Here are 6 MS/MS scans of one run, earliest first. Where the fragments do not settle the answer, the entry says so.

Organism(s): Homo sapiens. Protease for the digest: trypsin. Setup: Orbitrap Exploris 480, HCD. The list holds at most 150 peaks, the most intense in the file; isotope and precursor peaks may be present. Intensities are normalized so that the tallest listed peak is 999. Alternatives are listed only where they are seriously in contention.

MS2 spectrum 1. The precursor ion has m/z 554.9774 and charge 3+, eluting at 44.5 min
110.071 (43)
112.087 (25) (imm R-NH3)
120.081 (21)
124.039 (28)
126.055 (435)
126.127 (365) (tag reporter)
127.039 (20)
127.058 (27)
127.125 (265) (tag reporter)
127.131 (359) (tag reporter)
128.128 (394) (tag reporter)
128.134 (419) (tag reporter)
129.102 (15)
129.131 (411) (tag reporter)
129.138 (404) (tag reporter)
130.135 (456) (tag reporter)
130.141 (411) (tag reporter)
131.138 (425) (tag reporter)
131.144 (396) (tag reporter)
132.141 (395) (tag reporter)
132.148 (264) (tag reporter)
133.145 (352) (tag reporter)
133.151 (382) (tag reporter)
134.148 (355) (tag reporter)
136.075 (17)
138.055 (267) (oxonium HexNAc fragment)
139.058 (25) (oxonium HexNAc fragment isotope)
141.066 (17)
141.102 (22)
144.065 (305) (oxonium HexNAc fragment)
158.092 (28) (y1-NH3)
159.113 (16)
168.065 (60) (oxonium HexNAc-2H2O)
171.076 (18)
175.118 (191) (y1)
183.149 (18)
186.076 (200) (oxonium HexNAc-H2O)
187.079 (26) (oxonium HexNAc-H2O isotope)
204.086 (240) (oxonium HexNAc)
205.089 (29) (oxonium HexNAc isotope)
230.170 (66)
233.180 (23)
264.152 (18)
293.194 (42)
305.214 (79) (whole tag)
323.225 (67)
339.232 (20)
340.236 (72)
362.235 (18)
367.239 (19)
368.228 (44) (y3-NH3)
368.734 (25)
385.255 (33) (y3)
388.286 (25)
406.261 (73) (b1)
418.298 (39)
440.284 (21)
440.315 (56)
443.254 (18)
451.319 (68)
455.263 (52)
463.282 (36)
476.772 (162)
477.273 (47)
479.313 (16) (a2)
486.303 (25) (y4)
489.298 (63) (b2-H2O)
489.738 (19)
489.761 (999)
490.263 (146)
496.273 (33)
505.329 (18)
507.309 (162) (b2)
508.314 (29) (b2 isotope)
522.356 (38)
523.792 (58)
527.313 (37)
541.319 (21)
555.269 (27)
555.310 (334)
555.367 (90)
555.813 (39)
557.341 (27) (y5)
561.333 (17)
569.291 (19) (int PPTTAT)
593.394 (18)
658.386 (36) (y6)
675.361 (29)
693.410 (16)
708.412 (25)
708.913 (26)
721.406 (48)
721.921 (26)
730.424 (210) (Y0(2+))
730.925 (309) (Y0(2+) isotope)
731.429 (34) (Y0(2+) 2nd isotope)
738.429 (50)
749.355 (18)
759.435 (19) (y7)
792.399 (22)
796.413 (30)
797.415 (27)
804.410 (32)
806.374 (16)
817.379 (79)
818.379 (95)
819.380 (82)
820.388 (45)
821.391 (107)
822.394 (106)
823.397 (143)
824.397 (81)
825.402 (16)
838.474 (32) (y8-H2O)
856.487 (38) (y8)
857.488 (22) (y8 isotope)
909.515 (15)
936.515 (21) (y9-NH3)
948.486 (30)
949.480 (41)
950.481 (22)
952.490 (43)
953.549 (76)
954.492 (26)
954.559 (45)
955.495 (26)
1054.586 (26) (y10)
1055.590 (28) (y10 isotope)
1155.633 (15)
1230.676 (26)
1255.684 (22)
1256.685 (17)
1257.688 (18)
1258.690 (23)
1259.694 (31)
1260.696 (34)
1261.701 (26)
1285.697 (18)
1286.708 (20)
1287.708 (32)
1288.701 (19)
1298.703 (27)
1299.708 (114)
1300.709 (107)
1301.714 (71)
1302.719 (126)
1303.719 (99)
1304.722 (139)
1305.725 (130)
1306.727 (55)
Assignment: [+304.2071]-TTPPTTATPIR, carrying O-linked sugar of composition HexNAc1 (+203.079 Da) at an undetermined site (confidence 90%)

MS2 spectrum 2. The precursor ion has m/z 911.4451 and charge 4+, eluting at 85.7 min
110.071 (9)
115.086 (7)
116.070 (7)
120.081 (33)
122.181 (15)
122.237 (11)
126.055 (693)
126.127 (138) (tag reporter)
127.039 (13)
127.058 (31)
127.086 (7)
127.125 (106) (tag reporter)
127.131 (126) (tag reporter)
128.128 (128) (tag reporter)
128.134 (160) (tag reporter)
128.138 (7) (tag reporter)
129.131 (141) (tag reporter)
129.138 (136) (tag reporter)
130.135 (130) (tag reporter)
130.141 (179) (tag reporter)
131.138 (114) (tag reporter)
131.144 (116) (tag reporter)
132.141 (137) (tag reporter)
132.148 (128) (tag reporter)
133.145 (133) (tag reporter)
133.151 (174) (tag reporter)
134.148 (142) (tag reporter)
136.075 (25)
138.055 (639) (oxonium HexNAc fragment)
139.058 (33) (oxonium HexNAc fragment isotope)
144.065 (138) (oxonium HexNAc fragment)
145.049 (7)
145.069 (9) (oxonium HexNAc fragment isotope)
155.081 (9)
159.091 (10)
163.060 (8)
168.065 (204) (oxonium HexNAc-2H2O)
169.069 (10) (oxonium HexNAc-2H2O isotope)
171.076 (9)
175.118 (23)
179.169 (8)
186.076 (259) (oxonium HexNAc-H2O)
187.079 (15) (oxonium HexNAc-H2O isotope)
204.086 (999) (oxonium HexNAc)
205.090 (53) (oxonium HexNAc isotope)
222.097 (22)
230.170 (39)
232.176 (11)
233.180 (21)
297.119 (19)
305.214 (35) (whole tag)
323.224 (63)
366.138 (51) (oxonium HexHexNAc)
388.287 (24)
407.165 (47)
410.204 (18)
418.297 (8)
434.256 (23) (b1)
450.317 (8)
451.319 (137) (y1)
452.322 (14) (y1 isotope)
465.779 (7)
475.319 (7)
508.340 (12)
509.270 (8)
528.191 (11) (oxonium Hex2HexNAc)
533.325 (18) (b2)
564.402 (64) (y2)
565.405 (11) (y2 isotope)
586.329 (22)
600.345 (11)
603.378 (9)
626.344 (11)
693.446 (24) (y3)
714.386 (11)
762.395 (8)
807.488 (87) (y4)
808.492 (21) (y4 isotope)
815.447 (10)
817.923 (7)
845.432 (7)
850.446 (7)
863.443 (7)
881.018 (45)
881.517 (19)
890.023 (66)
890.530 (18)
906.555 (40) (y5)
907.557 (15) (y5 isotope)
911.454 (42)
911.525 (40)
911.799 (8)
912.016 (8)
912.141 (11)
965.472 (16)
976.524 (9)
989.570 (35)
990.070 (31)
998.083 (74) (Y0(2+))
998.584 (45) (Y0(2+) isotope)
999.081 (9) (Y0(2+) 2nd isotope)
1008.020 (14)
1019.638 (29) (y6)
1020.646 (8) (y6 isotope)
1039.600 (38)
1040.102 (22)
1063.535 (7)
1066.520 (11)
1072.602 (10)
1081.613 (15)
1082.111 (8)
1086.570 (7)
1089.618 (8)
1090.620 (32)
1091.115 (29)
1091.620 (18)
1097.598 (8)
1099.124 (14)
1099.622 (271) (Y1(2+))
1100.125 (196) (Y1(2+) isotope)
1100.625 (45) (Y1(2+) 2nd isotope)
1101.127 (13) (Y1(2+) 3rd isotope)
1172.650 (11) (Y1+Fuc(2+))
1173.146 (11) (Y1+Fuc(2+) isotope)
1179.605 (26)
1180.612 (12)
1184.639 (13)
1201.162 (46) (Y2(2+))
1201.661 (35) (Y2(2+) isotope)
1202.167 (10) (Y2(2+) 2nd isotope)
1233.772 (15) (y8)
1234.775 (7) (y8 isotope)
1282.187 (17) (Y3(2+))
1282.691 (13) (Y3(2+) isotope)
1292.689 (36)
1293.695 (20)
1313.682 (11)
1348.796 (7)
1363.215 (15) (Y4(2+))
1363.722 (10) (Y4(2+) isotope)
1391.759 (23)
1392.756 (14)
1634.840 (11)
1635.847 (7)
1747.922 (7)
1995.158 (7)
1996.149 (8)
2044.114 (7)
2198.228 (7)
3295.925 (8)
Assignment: [+304.2071]-EVN[+1647.6132]DTLLVNELK[+304.2071] (confidence 90%)

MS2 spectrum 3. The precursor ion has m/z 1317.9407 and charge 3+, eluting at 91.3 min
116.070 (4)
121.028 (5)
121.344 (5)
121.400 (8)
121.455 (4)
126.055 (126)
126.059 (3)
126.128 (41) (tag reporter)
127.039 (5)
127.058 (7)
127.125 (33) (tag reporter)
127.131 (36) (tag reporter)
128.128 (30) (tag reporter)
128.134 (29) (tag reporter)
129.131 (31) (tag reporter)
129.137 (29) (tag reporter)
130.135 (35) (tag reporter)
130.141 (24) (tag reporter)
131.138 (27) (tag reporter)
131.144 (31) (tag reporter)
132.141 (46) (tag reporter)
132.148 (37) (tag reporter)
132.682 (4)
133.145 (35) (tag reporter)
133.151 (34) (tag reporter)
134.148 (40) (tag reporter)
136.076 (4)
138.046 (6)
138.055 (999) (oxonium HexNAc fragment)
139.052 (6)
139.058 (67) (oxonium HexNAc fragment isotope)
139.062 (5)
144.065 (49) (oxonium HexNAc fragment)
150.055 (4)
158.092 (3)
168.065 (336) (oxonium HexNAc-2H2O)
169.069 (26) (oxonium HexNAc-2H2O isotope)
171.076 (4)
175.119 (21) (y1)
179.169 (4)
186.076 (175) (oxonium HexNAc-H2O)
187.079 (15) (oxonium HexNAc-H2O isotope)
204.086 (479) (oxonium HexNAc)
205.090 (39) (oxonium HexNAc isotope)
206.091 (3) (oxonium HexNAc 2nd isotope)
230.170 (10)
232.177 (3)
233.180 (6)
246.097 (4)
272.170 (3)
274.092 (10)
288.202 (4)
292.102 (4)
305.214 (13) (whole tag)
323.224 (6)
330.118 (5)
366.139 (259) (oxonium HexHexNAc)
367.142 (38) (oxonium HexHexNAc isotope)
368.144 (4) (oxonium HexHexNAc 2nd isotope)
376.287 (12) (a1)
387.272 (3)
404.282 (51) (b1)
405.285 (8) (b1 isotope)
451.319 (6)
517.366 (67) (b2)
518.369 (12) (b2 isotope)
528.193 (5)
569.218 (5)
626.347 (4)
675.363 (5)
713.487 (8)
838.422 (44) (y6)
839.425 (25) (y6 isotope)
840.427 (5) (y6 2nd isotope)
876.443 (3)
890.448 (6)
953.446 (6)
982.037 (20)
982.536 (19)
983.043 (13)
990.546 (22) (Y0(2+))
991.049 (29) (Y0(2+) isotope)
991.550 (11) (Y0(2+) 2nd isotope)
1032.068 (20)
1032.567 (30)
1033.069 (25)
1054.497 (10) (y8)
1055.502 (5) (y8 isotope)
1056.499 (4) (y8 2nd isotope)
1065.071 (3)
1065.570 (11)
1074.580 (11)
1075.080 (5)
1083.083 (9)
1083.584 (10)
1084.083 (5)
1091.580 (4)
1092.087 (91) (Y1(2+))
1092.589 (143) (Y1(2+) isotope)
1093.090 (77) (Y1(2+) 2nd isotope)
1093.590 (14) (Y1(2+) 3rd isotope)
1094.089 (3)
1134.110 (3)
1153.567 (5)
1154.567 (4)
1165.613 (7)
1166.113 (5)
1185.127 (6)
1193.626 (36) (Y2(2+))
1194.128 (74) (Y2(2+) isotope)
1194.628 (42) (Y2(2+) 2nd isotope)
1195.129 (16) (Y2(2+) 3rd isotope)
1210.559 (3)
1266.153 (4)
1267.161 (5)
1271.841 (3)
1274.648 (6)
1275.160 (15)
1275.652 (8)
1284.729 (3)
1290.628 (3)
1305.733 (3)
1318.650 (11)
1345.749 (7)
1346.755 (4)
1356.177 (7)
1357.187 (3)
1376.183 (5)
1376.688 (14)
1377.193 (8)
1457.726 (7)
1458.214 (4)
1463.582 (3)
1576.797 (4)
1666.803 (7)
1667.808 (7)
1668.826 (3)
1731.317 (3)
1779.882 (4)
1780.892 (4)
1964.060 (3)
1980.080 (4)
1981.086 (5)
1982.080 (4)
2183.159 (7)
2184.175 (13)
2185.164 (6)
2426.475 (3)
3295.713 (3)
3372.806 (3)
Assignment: [+304.2071]-VLPVNVTDYC[+57.0215]QLVR carrying about 1972 Da of N-glycan of unsettled composition (confidence 90%)

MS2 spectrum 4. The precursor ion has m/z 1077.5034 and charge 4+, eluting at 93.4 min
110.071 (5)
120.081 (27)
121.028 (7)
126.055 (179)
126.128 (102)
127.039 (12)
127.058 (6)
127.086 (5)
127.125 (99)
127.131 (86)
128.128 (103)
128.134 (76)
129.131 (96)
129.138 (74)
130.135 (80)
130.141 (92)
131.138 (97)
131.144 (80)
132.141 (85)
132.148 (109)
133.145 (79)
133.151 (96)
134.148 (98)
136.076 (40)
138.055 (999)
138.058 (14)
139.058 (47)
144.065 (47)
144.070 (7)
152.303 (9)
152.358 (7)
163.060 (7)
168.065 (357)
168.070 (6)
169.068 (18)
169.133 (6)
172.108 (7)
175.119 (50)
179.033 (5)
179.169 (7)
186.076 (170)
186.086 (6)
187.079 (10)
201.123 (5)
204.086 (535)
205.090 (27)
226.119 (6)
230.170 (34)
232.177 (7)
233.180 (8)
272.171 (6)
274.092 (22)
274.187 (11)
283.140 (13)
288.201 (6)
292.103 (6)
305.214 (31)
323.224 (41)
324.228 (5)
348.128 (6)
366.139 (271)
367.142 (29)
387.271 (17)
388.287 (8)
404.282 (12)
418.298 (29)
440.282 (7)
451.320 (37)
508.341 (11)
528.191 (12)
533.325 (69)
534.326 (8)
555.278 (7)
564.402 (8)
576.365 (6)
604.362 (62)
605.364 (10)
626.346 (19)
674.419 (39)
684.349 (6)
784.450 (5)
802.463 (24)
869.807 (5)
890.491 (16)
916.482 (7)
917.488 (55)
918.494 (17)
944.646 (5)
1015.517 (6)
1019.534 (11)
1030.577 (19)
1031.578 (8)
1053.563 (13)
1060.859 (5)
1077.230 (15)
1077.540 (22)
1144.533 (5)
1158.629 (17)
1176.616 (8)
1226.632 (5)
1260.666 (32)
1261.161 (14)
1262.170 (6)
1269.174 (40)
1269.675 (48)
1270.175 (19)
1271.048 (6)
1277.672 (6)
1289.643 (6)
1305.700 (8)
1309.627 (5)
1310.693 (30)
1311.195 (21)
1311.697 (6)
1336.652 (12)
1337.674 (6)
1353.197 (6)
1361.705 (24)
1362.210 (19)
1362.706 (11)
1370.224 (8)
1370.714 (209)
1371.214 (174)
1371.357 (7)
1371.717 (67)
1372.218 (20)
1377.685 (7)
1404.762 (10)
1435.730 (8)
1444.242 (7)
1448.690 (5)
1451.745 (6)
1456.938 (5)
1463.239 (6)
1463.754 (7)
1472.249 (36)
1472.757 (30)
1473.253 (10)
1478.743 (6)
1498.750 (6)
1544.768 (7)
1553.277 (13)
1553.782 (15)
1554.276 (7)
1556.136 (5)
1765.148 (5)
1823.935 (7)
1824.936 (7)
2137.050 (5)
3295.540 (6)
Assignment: unidentified

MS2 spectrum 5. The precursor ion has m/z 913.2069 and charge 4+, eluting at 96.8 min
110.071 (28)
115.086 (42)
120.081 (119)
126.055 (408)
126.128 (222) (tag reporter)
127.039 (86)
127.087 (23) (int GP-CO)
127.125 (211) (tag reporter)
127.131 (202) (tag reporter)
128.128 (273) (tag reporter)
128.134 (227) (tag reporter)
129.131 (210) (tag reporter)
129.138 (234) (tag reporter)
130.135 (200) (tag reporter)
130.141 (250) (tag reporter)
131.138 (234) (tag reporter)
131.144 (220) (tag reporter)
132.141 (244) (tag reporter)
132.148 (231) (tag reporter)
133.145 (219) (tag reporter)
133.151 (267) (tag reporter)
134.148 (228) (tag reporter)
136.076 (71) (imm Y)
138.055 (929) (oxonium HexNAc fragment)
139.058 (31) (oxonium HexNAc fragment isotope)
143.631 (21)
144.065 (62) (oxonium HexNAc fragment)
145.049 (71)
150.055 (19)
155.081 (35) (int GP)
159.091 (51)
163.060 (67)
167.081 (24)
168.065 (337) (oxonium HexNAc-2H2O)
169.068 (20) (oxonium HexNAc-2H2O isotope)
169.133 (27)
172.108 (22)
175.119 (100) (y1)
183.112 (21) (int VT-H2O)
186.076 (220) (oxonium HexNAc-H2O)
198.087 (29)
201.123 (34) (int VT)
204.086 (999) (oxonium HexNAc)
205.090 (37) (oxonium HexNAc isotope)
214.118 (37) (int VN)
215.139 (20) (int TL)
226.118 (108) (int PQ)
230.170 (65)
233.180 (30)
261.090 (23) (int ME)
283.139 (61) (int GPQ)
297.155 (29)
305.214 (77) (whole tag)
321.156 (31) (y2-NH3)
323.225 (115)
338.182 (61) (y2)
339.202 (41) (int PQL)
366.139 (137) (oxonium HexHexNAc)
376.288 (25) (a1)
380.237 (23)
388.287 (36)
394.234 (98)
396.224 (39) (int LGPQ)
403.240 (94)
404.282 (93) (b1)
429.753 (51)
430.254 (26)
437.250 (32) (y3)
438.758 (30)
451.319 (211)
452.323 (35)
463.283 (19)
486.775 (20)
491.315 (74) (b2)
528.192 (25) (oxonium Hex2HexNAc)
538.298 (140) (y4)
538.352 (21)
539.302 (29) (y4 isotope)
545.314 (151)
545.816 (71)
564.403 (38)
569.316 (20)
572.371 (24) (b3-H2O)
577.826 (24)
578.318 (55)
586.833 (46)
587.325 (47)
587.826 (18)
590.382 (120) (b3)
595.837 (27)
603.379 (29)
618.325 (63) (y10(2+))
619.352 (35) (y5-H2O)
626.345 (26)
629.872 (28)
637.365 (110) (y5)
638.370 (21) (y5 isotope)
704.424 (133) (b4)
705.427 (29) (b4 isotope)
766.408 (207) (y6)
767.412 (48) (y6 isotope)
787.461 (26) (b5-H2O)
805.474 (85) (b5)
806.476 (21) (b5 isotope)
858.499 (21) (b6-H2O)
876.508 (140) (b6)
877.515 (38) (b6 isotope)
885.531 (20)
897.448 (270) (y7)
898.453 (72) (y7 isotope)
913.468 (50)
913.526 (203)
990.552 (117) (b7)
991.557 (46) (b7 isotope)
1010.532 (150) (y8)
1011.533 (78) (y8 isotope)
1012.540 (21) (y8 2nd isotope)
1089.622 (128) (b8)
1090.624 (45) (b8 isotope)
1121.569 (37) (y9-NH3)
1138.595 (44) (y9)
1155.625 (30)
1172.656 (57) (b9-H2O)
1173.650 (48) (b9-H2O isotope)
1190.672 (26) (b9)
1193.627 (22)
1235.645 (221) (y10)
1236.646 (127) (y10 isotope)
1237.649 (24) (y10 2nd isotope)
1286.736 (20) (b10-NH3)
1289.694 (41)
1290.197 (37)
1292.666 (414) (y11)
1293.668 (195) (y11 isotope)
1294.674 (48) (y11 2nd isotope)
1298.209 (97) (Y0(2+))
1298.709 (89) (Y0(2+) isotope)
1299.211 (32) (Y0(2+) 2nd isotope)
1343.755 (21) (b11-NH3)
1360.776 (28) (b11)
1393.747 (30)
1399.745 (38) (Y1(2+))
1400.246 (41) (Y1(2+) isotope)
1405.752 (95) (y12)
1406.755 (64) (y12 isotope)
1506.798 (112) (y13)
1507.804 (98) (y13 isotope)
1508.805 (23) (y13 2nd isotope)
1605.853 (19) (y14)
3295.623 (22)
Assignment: [+304.2071]-VSVNTAN[+1054.3700]VTLGPQLMEVTVYR (confidence 90%)

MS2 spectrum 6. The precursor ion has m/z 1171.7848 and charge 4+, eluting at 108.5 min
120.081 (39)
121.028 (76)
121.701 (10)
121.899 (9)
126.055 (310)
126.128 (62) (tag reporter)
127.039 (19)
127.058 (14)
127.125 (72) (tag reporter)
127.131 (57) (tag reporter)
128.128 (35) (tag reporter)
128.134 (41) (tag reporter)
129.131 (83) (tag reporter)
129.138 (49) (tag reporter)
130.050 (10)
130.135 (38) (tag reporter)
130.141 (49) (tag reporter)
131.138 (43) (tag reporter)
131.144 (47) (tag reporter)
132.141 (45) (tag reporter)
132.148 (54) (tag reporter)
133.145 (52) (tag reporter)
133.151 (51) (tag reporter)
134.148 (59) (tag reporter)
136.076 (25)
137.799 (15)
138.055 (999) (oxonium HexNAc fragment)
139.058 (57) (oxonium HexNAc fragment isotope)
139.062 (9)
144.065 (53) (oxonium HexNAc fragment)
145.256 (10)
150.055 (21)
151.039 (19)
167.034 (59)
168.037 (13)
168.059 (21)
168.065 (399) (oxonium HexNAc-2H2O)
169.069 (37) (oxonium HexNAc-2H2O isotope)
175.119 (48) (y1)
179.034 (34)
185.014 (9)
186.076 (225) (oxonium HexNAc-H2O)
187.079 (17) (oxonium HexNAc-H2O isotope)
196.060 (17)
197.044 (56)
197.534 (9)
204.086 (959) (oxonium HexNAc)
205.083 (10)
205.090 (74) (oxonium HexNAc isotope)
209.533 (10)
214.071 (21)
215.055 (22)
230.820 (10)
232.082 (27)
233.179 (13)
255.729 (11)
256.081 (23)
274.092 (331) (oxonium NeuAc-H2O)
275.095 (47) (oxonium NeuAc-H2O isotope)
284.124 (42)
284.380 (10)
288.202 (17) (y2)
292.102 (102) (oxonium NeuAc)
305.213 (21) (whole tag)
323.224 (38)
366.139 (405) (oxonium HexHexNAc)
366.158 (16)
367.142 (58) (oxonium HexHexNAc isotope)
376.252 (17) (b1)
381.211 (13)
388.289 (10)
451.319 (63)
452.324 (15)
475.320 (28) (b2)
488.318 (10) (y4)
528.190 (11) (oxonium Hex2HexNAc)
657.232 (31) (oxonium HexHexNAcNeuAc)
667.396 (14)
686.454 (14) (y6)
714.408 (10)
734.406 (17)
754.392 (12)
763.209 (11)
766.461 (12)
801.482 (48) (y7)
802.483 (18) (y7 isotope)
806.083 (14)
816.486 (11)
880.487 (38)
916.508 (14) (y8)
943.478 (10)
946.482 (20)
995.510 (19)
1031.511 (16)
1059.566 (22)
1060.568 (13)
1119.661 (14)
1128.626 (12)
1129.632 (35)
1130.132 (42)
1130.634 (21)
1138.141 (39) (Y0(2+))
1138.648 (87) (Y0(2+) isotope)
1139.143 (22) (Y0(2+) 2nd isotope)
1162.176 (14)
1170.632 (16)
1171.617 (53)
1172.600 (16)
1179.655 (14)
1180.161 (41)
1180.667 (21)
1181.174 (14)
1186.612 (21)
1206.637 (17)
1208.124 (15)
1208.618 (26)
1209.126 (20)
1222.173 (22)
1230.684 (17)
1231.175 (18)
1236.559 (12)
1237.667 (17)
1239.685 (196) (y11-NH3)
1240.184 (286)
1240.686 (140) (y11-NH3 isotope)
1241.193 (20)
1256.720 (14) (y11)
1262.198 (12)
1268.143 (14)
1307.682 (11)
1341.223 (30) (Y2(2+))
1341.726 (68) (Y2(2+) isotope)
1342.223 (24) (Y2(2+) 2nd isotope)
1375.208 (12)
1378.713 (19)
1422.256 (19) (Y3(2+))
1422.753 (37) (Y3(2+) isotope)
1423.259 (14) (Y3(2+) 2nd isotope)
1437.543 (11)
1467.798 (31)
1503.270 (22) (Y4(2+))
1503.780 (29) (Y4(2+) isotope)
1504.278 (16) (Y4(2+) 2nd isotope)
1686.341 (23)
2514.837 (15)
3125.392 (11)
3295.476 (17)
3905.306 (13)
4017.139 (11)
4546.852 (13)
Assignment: [+304.2071]-AVN[+2407.8518]ITSENLIDDVVSLIR via the M+1 peak (confidence 90%)